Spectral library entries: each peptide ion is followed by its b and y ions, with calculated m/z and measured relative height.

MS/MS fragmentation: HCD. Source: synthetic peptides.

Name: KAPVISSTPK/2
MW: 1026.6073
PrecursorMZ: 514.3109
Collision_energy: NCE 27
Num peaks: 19
147.113 1 y1
200.139 25 b2
244.166 10 y2
297.192 1 b3
345.213 1 y3
392.732 1 b8(2+)
396.261 1 b4
414.745 100 y8(2+)
432.245 2 y4
450.263 9 y9(2+)
509.345 1 b5
519.277 8 y5
596.377 1 b6
632.361 17 y6
731.430 6 y7
784.456 7 b8
828.483 97 y8
881.509 1 b9
899.520 30 y9

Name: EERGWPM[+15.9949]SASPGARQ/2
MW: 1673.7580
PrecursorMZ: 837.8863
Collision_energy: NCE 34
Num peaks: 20
147.076 15 y1
259.092 7 b2
303.178 9 y2
387.199 23 y8(2+)
415.194 54 b3
431.236 9 y4
472.215 16 b4
509.243 24 y10(2+)
528.289 68 y5
615.321 34 y6
658.294 49 b5
686.358 51 y7
708.844 28 y13(2+)
764.852 41 b14(2+)
773.365 100 y14(2+)
773.390 100 y8
1017.478 50 y10
1060.452 7 b9
1147.484 27 b10
1260.579 13 y12

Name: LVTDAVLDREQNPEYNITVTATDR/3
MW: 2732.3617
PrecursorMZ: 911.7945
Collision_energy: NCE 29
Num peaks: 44
175.119 23 y1
213.160 32 b2
290.146 3 y2
314.207 6 b3
391.194 7 y3
429.234 5 b4
462.231 8 y4
500.271 20 b5
563.278 30 y5
599.340 8 b6
620.830 3 b11(2+)
662.347 26 y6
677.852 5 b12(2+)
690.344 15 y12(2+)
712.424 2 b7
726.378 3 b13(2+)
747.365 2 y13(2+)
763.394 100 y7
790.899 3 b14(2+)
827.451 2 b8
872.431 3 b15(2+)
876.479 24 y8
929.453 3 b16(2+)
953.966 13 y16(2+)
983.552 4 b9
985.995 4 b17(2+)
990.521 40 y9
1011.480 16 y17(2+)
1068.022 30 y18(2+)
1112.595 7 b10
1117.556 20 y19(2+)
1136.576 4 b20(2+)
1153.585 56 y10
1210.588 15 y21(2+)
1222.619 1 b22(2+)
1240.653 13 b11
1261.112 52 y22(2+)
1282.627 7 y11
1310.646 5 y23(2+)
1354.696 39 b12
1379.680 18 y12
1493.723 3 y13
1580.792 5 b14
1743.855 2 b15

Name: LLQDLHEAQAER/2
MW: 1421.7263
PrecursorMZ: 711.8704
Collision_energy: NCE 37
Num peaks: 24
175.119 39 y1
227.175 23 b2
304.162 6 y2
355.234 6 b3
375.199 15 y3
420.702 41 y7(2+)
470.261 20 b4
477.244 9 y8(2+)
503.257 15 y4
534.757 8 y9(2+)
574.294 76 y5
583.345 1 b5
598.786 7 y10(2+)
655.328 14 y11(2+)
703.337 92 y6
720.404 5 b6
840.396 100 y7
849.446 4 b7
920.484 2 b8
953.480 41 y8
1048.542 1 b9
1068.507 44 y9
1196.565 27 y10
1309.650 3 y11

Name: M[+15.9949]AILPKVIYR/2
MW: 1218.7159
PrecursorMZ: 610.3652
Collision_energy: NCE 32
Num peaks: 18
175.119 7 y1
219.080 30 b2
332.164 59 b3
338.182 2 y2
339.719 1 y5(2+)
388.245 14 y6(2+)
444.787 6 y7(2+)
445.248 3 b4
451.266 4 y3
501.329 7 y8(2+)
536.847 2 y9(2+)
550.335 6 y4
678.430 5 y5
769.464 1 b7
775.482 100 y6
888.567 41 y7
1001.651 15 y8
1072.688 4 y9